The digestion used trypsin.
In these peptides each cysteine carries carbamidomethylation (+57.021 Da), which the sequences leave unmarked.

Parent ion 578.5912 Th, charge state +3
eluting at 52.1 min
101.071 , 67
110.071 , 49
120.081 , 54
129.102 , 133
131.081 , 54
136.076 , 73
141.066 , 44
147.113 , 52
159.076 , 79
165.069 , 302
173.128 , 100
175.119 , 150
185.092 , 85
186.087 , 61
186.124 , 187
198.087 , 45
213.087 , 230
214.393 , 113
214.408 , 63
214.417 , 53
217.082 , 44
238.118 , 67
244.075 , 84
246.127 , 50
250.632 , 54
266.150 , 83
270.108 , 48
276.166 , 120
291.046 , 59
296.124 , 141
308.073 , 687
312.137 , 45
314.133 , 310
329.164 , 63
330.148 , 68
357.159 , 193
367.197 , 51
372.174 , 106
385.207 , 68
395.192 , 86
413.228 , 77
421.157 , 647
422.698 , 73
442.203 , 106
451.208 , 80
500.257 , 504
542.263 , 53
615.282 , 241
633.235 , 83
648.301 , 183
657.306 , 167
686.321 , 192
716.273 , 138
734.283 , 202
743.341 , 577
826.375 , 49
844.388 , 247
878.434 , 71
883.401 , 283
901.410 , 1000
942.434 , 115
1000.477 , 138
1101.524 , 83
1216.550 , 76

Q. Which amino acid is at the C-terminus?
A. It is arginine (R).

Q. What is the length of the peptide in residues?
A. Length: 16 residues.

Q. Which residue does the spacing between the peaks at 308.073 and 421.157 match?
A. The step is 113.084; leucine or isoleucine (L/I) has residue mass 113.084 and matches it.

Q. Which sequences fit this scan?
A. M[+15.9949]CLPDTVGTGADSHTR (confidence 99%)

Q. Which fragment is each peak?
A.
mz,ion
901.41,y9
308.07,b2
421.16,b3
743.34,y7
500.26,y4
314.13,int. PDT
883.40,y9-H2O
844.39,y8
615.28,y5
213.09,int. PD
734.28,b6
357.16,b3-CH4SO
686.32,y6
648.30,y13-H2O(2+)
657.31,y13(2+)
175.12,y1
296.12,int. PDT-H2O
716.27,b6-H2O
1000.48,y10
276.17,y2
442.20,y9-H2O(2+)
372.17,y7(2+)
185.09,int. PD-CO
244.08,b2-CH4SO
633.24,b5
1101.52,y11
451.21,y9(2+)
159.08,int. GT
413.23,y3
1216.55,y12
422.70,y8(2+)
131.08,int. GT-CO
250.63,y4(2+)
542.26,y11-H2O(2+)
826.38,y8-H2O
110.07,H immonium
217.08,int. DT
141.07,int. GT-H2O

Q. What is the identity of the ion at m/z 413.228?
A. It is y3 at m/z 413.228: the last 3 residues (HTR), charge 1+.

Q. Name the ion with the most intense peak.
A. m/z 901.410 = y9; the last 9 residues (GTGADSHTR), charge 1+.

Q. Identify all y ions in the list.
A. y1, y2, y3, y4, y5, y6, y7, y8, y9, y10, y11, y12 and y13.